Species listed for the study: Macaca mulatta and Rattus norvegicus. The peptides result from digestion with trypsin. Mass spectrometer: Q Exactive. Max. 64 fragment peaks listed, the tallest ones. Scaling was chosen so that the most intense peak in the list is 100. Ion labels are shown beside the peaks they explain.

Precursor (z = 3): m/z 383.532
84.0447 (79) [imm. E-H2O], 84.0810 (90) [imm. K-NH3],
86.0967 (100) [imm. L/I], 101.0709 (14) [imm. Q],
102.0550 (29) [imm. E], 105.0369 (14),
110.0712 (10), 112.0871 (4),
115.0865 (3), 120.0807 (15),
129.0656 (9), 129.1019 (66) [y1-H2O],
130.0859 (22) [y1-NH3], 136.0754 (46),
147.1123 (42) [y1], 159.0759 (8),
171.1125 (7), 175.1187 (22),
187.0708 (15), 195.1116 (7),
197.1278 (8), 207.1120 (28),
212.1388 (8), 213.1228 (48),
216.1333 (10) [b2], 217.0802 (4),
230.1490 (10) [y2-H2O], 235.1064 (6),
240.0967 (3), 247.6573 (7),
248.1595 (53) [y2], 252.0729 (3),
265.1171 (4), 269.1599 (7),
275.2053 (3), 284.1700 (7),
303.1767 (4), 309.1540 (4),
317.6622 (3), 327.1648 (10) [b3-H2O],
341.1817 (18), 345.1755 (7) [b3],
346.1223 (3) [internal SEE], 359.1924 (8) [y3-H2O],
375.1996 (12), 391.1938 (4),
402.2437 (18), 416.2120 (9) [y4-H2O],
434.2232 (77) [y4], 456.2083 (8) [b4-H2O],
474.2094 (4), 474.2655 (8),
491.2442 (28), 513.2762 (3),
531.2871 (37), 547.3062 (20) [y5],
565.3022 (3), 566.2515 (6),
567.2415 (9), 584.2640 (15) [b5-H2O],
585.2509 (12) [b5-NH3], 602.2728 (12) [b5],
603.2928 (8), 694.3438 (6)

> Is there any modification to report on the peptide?
No, none.

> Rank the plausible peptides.
KSEEQIGETK
Estimated confidence: 0.99
Other possibilities: none found

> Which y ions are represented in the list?
y1, y2, y4 and y5.